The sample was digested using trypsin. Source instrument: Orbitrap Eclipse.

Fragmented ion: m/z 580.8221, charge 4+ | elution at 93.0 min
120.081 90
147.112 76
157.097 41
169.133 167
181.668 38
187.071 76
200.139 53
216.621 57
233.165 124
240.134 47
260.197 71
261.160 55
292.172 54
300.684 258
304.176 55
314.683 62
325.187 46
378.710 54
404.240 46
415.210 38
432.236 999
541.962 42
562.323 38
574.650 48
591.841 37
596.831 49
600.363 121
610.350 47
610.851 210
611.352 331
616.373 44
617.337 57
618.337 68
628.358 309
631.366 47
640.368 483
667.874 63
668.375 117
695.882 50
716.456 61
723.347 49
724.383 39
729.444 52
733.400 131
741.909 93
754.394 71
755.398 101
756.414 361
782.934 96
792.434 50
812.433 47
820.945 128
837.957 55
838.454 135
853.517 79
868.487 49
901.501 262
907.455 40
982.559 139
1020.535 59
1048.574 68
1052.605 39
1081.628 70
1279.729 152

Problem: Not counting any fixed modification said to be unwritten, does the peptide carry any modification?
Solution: No modifications to list.

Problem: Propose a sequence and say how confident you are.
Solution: RFQPVQVGEPTVEHTIEILK, 99%

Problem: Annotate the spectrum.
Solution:
* 120.081 = immonium F
* 147.112 = y1
* 157.097 = internal VG
* 187.071 = internal GE
* 216.621 = b3++
* 260.197 = y2
* 304.176 = b2
* 314.683 = b5++
* 325.187 = internal QPV
* 378.710 = b6++
* 404.240 = a3
* 415.210 = b3-NH3
* 432.236 = b3
* 591.841 = y10++
* 600.363 = a5
* 610.350 = b5-H2O
* 628.358 = b5
* 631.366 = y11-H2O++
* 640.368 = y11++
* 695.882 = y12-H2O++
* 716.456 = y6
* 733.400 = y13++
* 756.414 = b6
* 782.934 = y14++
* 837.957 = y15-H2O++
* 838.454 = b7-NH3
* 853.517 = y7
* 982.559 = y8
* 1081.628 = y9
* 1279.729 = y11